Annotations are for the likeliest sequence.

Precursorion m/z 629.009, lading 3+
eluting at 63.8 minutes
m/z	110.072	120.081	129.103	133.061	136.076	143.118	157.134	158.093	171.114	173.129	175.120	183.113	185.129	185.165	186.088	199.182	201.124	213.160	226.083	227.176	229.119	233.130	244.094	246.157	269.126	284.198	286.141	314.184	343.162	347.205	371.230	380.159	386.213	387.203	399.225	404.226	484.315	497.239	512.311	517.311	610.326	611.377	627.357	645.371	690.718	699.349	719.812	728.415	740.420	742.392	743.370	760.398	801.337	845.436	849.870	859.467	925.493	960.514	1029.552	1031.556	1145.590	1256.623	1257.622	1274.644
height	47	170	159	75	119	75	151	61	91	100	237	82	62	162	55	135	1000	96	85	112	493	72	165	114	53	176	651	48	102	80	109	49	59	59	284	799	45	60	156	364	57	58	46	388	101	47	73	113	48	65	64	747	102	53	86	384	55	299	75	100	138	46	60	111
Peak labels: y1 +R = 175.120, y2 +A = 246.157, y3 +T = 347.205, y4 +G = 404.226, y5 +L = 517.311, y6 +Q = 645.371, y7 +D = 760.398, y8 +V = 859.467, y9 +T = 960.514, y10 +A = 1031.556, y11 +N = 1145.590, y12 +E = 1274.644, b2 +DL = 229.119, b3 +G = 286.141, b4 +L = 399.225, b5 +L = 512.311, b6 +V = 611.377, b7 +E = 740.420, y1-NH3 = 158.093, y4-H2O = 386.213, y4-NH3 = 387.203, y6-H2O = 627.357, y6-H2O++ = 314.184, y7-H2O = 742.392, y7-NH3 = 743.370, y12-H2O = 1256.623, y12-NH3 = 1257.622, a2 = 201.124, a4 = 371.230, a5 = 484.315, internal-LG-CO = 143.118, internal-LG = 171.114, internal-LV-CO = 185.165, internal-NA = 186.088, internal-LL-CO = 199.182, internal-LV = 213.160, internal-EN-H2O = 226.083, internal-LL = 227.176, internal-EN = 244.094, internal-LGL = 284.198, internal-VEN = 343.162
Best candidate: DLGLLVENATVDQLGTAR
Confidence in the match: highly likely, 90%
Modifications: none
Molecular formula: C80H137N23O29
Share of listed intensity explained: 81%
Stretches of unproven order: D1-L2

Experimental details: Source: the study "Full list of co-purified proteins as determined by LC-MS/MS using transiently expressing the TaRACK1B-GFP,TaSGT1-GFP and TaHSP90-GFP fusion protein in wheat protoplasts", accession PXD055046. This one is from Triticum aestivum. The sample: material: protoplasts; genotype: transient expression of TaSGT1-GFP; treatment: bait TaSGT1-GFP; time: 16 h after transfection; extract: immunoprecipitation eluate. The protease here was trypsin. The technique used to fragment the peptides was HCD.